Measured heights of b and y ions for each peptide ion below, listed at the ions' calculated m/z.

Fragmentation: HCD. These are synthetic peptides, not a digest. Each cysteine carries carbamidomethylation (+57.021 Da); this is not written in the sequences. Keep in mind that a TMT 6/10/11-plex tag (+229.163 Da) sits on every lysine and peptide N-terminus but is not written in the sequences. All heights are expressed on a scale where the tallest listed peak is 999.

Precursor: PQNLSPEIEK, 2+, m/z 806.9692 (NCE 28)
1. 376.276: 999 <y1>
2. 682.409: 999 <b4>
3. 769.441: 999 <b5>
4. 844.498: 999 <y5>
5. 931.530: 500 <y6>

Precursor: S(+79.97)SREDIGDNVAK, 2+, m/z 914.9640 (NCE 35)
1. 376.276: 739 <y1>
2. 397.169: 40 <b1>
3. 447.313: 460 <y2>
4. 546.381: 140 <y3>
5. 660.424: 999 <y4>
6. 673.367: 40 <y10++>
7. 716.883: 220 <y11++>
8. 775.451: 50 <y5>
9. 832.473: 170 <y6>
10. 945.557: 440 <y7>
11. 1060.584: 70 <y8>
12. 1189.626: 70 <y9>

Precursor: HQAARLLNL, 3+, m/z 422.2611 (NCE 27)
1. 132.102: 130 <y1>
2. 184.118: 40 <b1++>
3. 246.145: 40 <y2>
4. 248.147: 180 <b2++>
5. 283.666: 70 <b3++>
6. 367.229: 260 <b1>
7. 397.235: 90 <b5++>
8. 453.777: 110 <b6++>
9. 495.288: 20 <b2>
10. 510.319: 370 <b7++>
11. 567.341: 999 <b8++>
12. 628.414: 20 <y5>
13. 699.451: 80 <y6>
14. 770.488: 70 <y7>

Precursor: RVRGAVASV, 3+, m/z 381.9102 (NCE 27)
1. 118.086: 340 <y1>
2. 205.118: 340 <y2>
3. 276.155: 10 <y3>
4. 321.224: 10 <b3++>
5. 385.253: 50 <b5++>
6. 434.788: 360 <b6++>
7. 470.306: 999 <b7++>
8. 513.822: 889 <b8++>

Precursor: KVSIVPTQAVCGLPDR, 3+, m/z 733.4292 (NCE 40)
1. 175.119: 460 <y1>
2. 290.146: 10 <y2>
3. 294.218: 80 <b1++>
4. 343.752: 160 <b2++>
5. 359.171: 10 <y6++>
6. 387.199: 150 <y3>
7. 387.268: 999 <b3++>
8. 443.810: 480 <b4++>
9. 493.344: 280 <b5++>
10. 500.283: 30 <y4>
11. 557.304: 110 <y5>
12. 587.428: 140 <b1>
13. 592.394: 30 <b7++>
14. 656.424: 50 <b8++>
15. 686.497: 90 <b2>
16. 691.942: 20 <b9++>
17. 717.335: 160 <y6>
18. 773.529: 240 <b3>
19. 816.403: 110 <y7>
20. 886.613: 190 <b4>
21. 887.440: 140 <y8>
22. 985.681: 140 <b5>
23. 1015.499: 70 <y9>
24. 1116.547: 80 <y10>
25. 1213.599: 260 <y11>
26. 1312.668: 40 <y12>

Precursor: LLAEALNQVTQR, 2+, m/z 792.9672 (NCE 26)
1. 175.119: 330 <y1>
2. 303.178: 60 <y2>
3. 343.254: 999 <b1>
4. 404.225: 180 <y3>
5. 456.338: 739 <b2>
6. 503.294: 110 <y4>
7. 527.375: 470 <b3>
8. 631.352: 100 <y5>
9. 656.418: 589 <b4>
10. 727.455: 330 <b5>
11. 745.395: 290 <y6>
12. 840.539: 360 <b6>
13. 858.479: 240 <y7>
14. 929.516: 559 <y8>
15. 954.582: 140 <b7>
16. 1058.559: 390 <y9>
17. 1082.641: 180 <b8>
18. 1129.596: 699 <y10>
19. 1181.709: 290 <b9>
20. 1242.680: 879 <y11>
21. 1282.757: 90 <b10>

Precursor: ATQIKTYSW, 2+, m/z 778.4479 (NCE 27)
1. 205.097: 20 <y1>
2. 292.129: 40 <y2>
3. 301.207: 260 <b1>
4. 402.255: 120 <b2>
5. 500.831: 340 <b5++>
6. 530.314: 170 <b3>
7. 551.355: 340 <b6++>
8. 632.887: 969 <b7++>
9. 643.398: 200 <b4>
10. 676.403: 999 <b8++>
11. 913.498: 170 <y5>
12. 1026.582: 90 <y6>
13. 1154.641: 80 <y7>
14. 1255.688: 180 <y8>

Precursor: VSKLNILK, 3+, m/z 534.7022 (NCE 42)
1. 329.239: 430 <b1>
2. 376.276: 879 <y1>
3. 387.268: 320 <b3++>
4. 415.289: 20 <y5++>
5. 416.271: 150 <b2>
6. 443.810: 160 <b4++>
7. 489.360: 679 <y2>
8. 500.831: 999 <b5++>
9. 557.373: 370 <b6++>
10. 593.918: 80 <y6++>
11. 602.444: 210 <y3>
12. 613.915: 190 <b7++>
13. 637.434: 350 <y7++>
14. 716.487: 310 <y4>
15. 773.529: 40 <b3>
16. 829.571: 150 <y5>
17. 886.613: 20 <b4>
18. 1000.656: 70 <b5>
19. 1113.740: 30 <b6>
20. 1226.824: 20 <b7>

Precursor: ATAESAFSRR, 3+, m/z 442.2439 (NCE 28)
1. 175.119: 230 <y1>
2. 209.630: 20 <y3++>
3. 283.164: 70 <y4++>
4. 301.207: 30 <b1>
5. 318.682: 50 <y5++>
6. 362.198: 999 <y6++>
7. 402.255: 30 <b2>
8. 418.252: 60 <y3>
9. 426.720: 20 <y7++>
10. 473.292: 170 <b3>
11. 512.762: 30 <y9++>
12. 565.320: 50 <y4>
13. 575.806: 180 <b9++>
14. 602.335: 330 <b4>
15. 636.358: 10 <y5>
16. 689.367: 70 <b5>
17. 723.390: 10 <y6>
18. 760.404: 60 <b6>

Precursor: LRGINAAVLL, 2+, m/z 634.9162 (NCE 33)
1. 132.102: 20 <y1>
2. 245.186: 180 <y2>
3. 392.256: 10 <b5++>
4. 427.774: 60 <b6++>
5. 463.293: 500 <b7++>
6. 463.793: 170 <y9++>
7. 512.827: 999 <b8++>
8. 569.369: 490 <b9++>
9. 925.578: 70 <b7>
10. 926.578: 20 <y9>
11. 1024.646: 110 <b8>